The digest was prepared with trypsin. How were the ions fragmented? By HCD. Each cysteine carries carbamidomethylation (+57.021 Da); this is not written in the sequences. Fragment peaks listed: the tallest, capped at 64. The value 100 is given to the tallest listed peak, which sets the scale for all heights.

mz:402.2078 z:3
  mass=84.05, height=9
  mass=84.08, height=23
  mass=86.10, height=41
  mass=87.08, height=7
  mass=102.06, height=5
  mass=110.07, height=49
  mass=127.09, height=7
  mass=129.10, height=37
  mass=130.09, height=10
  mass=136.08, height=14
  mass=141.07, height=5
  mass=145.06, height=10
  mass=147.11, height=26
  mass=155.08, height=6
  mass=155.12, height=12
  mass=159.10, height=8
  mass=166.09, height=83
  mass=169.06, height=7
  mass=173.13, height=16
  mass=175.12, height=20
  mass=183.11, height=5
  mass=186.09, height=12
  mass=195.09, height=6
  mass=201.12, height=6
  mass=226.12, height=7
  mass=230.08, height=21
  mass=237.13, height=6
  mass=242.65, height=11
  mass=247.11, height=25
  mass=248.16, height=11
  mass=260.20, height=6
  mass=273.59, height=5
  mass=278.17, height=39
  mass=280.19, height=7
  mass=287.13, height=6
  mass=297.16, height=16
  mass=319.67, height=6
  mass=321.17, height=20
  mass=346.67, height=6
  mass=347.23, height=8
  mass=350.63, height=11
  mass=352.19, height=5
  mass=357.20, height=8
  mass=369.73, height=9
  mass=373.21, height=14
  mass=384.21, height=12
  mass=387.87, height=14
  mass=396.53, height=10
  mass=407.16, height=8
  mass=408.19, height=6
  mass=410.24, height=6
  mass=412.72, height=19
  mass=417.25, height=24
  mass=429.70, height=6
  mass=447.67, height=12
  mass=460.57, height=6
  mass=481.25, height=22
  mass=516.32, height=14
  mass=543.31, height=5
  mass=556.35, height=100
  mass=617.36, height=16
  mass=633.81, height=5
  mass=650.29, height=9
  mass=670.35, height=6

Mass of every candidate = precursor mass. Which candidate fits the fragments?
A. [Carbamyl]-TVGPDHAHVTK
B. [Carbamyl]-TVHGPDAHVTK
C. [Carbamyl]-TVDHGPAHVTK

B: [Carbamyl]-TVHGPDAHVTK. Looking at matched b and y ions, we get 9 for A, 12 for B and 9 for C.

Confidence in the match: 99%
What each peak is: immonium H 110.07, y5²⁺ 278.17, y1-H2O 129.10, y1 147.11, immonium K-NH3 84.08, y9²⁺ 481.25, y9³⁺ 321.17, y8²⁺ 412.72, y7²⁺ 384.21, y2 248.16, y4²⁺ 242.65, y1-NH3 130.09, b1 145.06, p-NH3³⁺ 396.53, b6 650.29, y3 347.23, b2-H2O 226.12, b8²⁺ 429.70, y6 670.35